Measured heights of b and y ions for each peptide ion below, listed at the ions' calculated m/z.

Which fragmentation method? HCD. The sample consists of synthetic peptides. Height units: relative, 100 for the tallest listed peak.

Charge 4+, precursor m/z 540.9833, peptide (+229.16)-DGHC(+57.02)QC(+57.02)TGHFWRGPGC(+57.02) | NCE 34
m_z: 179.048; int: 100; ion: y1
m_z: 236.070; int: 10; ion: y2
m_z: 270.142; int: 30; ion: b3^2
m_z: 333.123; int: 14; ion: y3
m_z: 345.197; int: 86; ion: b1
m_z: 350.158; int: 27; ion: b4^2
m_z: 390.144; int: 15; ion: y4
m_z: 402.219; int: 65; ion: b2
m_z: 414.187; int: 48; ion: b5^2
m_z: 428.180; int: 18; ion: b9^3
m_z: 440.200; int: 6; ion: y7^2
m_z: 494.202; int: 14; ion: b6^2
m_z: 508.730; int: 17; ion: y8^2
m_z: 539.278; int: 58; ion: b3
m_z: 544.726; int: 6; ion: b7^2
m_z: 546.245; int: 36; ion: y5
m_z: 573.237; int: 29; ion: b8^2
m_z: 587.764; int: 8; ion: y10^2
m_z: 591.263; int: 8; ion: b12^3
m_z: 610.270; int: 8; ion: b13^3
m_z: 641.766; int: 20; ion: b9^2
m_z: 661.628; int: 13; ion: b15^3
m_z: 667.779; int: 15; ion: y11^2
m_z: 732.325; int: 99; ion: y6
m_z: 811.824; int: 9; ion: y13^2
m_z: 827.367; int: 10; ion: b5
m_z: 879.393; int: 84; ion: y7
m_z: 1073.473; int: 8; ion: y9
m_z: 1145.467; int: 8; ion: b8
m_z: 1174.521; int: 5; ion: y10

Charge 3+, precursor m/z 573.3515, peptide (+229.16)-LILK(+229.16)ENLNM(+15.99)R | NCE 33
m_z: 175.119; int: 61; ion: y1
m_z: 322.154; int: 3; ion: y2
m_z: 343.254; int: 50; ion: b1
m_z: 436.197; int: 3; ion: y3
m_z: 456.338; int: 26; ion: b2
m_z: 463.844; int: 49; ion: b4^2
m_z: 569.422; int: 16; ion: b3
m_z: 575.316; int: 10; ion: y7^2
m_z: 585.387; int: 100; ion: b6^2
m_z: 631.858; int: 17; ion: y8^2
m_z: 641.929; int: 69; ion: b7^2
m_z: 663.324; int: 10; ion: y5
m_z: 688.400; int: 23; ion: y9^2
m_z: 698.950; int: 74; ion: b8^2
m_z: 772.468; int: 19; ion: b9^2
m_z: 792.367; int: 4; ion: y6

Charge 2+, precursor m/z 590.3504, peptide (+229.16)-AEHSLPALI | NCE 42
m_z: 132.102; int: 3; ion: y1
m_z: 245.186; int: 19; ion: y2
m_z: 301.207; int: 11; ion: b1
m_z: 316.223; int: 2; ion: y3
m_z: 327.674; int: 100; ion: b4^2
m_z: 384.216; int: 27; ion: b5^2
m_z: 413.276; int: 6; ion: y4
m_z: 430.250; int: 57; ion: b2
m_z: 432.742; int: 9; ion: b6^2
m_z: 468.261; int: 3; ion: b7^2
m_z: 567.309; int: 42; ion: b3
m_z: 654.341; int: 66; ion: b4
m_z: 767.425; int: 24; ion: b5
m_z: 864.478; int: 2; ion: b6
m_z: 935.515; int: 2; ion: b7

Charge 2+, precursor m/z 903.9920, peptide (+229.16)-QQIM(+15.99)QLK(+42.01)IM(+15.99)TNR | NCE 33
m_z: 175.119; int: 39; ion: y1
m_z: 289.162; int: 22; ion: y2
m_z: 358.229; int: 100; ion: b1
m_z: 390.210; int: 20; ion: y3
m_z: 486.287; int: 91; ion: b2
m_z: 537.245; int: 8; ion: y4
m_z: 579.331; int: 6; ion: b7^2
m_z: 599.371; int: 58; ion: b3
m_z: 650.329; int: 8; ion: y5
m_z: 746.407; int: 11; ion: b4
m_z: 820.435; int: 12; ion: y6
m_z: 874.465; int: 20; ion: b5
m_z: 933.519; int: 7; ion: y7
m_z: 987.549; int: 23; ion: b6
m_z: 1061.577; int: 8; ion: y8
m_z: 1157.655; int: 24; ion: b7
m_z: 1208.613; int: 3; ion: y9
m_z: 1270.739; int: 13; ion: b8

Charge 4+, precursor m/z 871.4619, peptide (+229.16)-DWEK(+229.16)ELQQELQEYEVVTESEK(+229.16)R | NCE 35
m_z: 175.119; int: 58; ion: y1
m_z: 266.692; int: 87; ion: y2^2
m_z: 331.213; int: 5; ion: y3^2
m_z: 345.197; int: 89; ion: b1
m_z: 374.729; int: 63; ion: y4^2
m_z: 439.251; int: 5; ion: y5^2
m_z: 489.775; int: 16; ion: y6^2
m_z: 490.266; int: 11; ion: y10^3
m_z: 509.292; int: 24; ion: b4^2
m_z: 531.276; int: 13; ion: b2
m_z: 532.377; int: 24; ion: y2
m_z: 539.309; int: 21; ion: y7^2
m_z: 573.813; int: 100; ion: b5^2
m_z: 588.843; int: 42; ion: y8^2
m_z: 630.355; int: 68; ion: b6^2
m_z: 653.364; int: 16; ion: y9^2
m_z: 660.319; int: 26; ion: b3
m_z: 661.419; int: 3; ion: y3
m_z: 694.385; int: 76; ion: b7^2
m_z: 734.896; int: 26; ion: y10^2
m_z: 748.451; int: 18; ion: y4
m_z: 758.414; int: 45; ion: b8^2
m_z: 799.417; int: 24; ion: y11^2
m_z: 822.935; int: 92; ion: b9^2
m_z: 863.446; int: 24; ion: y12^2
m_z: 877.494; int: 8; ion: y5
m_z: 879.477; int: 45; ion: b10^2
m_z: 919.989; int: 18; ion: y13^2
m_z: 941.843; int: 3; ion: y19^3
m_z: 943.507; int: 21; ion: b11^2
m_z: 978.542; int: 29; ion: y6
m_z: 984.510; int: 11; ion: y14^2
m_z: 1008.028; int: 24; ion: b12^2
m_z: 1017.577; int: 3; ion: b4
m_z: 1048.539; int: 8; ion: y15^2
m_z: 1077.610; int: 18; ion: y7
m_z: 1089.560; int: 5; ion: b13^2
m_z: 1103.576; int: 16; ion: b21^3
m_z: 1112.568; int: 5; ion: y16^2
m_z: 1146.620; int: 8; ion: b5
m_z: 1154.081; int: 11; ion: b14^2
m_z: 1169.110; int: 5; ion: y17^2
m_z: 1176.679; int: 13; ion: y8
m_z: 1203.615; int: 3; ion: b15^2
m_z: 1233.632; int: 5; ion: y18^2
m_z: 1259.704; int: 5; ion: b6
m_z: 1305.721; int: 8; ion: y9
m_z: 1387.762; int: 3; ion: b7
m_z: 1468.785; int: 5; ion: y10
m_z: 1597.827; int: 3; ion: y11

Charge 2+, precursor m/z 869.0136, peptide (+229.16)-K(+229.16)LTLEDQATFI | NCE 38
m_z: 279.170; int: 11; ion: y2
m_z: 522.347; int: 13; ion: b5^2
m_z: 579.860; int: 100; ion: b6^2
m_z: 587.428; int: 8; ion: b1
m_z: 643.890; int: 67; ion: b7^2
m_z: 679.408; int: 37; ion: b8^2
m_z: 700.512; int: 4; ion: b2
m_z: 729.932; int: 10; ion: b9^2
m_z: 801.560; int: 4; ion: b3
m_z: 914.644; int: 3; ion: b4
m_z: 1043.687; int: 4; ion: b5
m_z: 1158.714; int: 10; ion: b6
m_z: 1286.772; int: 5; ion: b7
m_z: 1357.809; int: 2; ion: b8

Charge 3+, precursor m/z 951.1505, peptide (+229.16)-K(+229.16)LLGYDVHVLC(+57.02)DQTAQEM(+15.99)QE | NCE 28
m_z: 276.119; int: 35; ion: y2
m_z: 407.302; int: 10; ion: b3^2
m_z: 423.154; int: 65; ion: y3
m_z: 517.344; int: 5; ion: b5^2
m_z: 552.197; int: 20; ion: y4
m_z: 574.858; int: 60; ion: b6^2
m_z: 587.428; int: 10; ion: b1
m_z: 624.392; int: 35; ion: b7^2
m_z: 680.256; int: 20; ion: y5
m_z: 692.921; int: 100; ion: b8^2
m_z: 742.456; int: 95; ion: b9^2
m_z: 751.293; int: 10; ion: y6
m_z: 798.997; int: 55; ion: b10^2
m_z: 813.596; int: 5; ion: b3
m_z: 852.340; int: 10; ion: y7
m_z: 879.013; int: 25; ion: b11^2
m_z: 936.526; int: 70; ion: b12^2
m_z: 1000.556; int: 50; ion: b13^2
m_z: 1051.079; int: 50; ion: b14^2
m_z: 1086.598; int: 70; ion: b15^2
m_z: 1148.708; int: 25; ion: b6
m_z: 1150.627; int: 75; ion: b16^2
m_z: 1215.149; int: 65; ion: b17^2
m_z: 1247.776; int: 15; ion: b7
m_z: 1288.666; int: 25; ion: b18^2
m_z: 1384.835; int: 5; ion: b8

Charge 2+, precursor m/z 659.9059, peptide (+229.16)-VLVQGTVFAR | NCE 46
m_z: 175.119; int: 100; ion: y1
m_z: 246.156; int: 14; ion: y2
m_z: 329.239; int: 95; ion: b1
m_z: 393.224; int: 13; ion: y3
m_z: 442.323; int: 99; ion: b2
m_z: 492.293; int: 9; ion: y4
m_z: 541.391; int: 70; ion: b3
m_z: 593.341; int: 4; ion: y5
m_z: 650.362; int: 15; ion: y6
m_z: 669.450; int: 25; ion: b4
m_z: 726.471; int: 34; ion: b5
m_z: 778.421; int: 11; ion: y7
m_z: 827.519; int: 23; ion: b6
m_z: 877.489; int: 14; ion: y8
m_z: 926.587; int: 3; ion: b7
m_z: 990.573; int: 17; ion: y9

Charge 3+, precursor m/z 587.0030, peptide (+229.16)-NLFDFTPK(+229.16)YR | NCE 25
m_z: 175.119; int: 7; ion: y1
m_z: 344.213; int: 3; ion: b1
m_z: 396.750; int: 4; ion: y4^2
m_z: 457.297; int: 4; ion: b2
m_z: 520.808; int: 100; ion: y6^2
m_z: 651.856; int: 4; ion: y8^2
m_z: 708.398; int: 5; ion: y9^2
m_z: 711.413; int: 2; ion: b8^2
m_z: 719.393; int: 60; ion: b4
m_z: 792.493; int: 3; ion: y4
m_z: 792.945; int: 9; ion: b9^2
m_z: 866.461; int: 6; ion: b5
m_z: 967.509; int: 4; ion: b6

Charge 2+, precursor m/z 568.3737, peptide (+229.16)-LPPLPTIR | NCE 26
m_z: 175.119; int: 9; ion: y1
m_z: 343.254; int: 84; ion: b1
m_z: 397.250; int: 13; ion: y7^2
m_z: 440.307; int: 2; ion: b2
m_z: 486.303; int: 1; ion: y4
m_z: 650.444; int: 8; ion: b4
m_z: 696.440; int: 3; ion: y6
m_z: 793.493; int: 100; ion: y7
m_z: 848.544; int: 2; ion: b6
m_z: 961.628; int: 6; ion: b7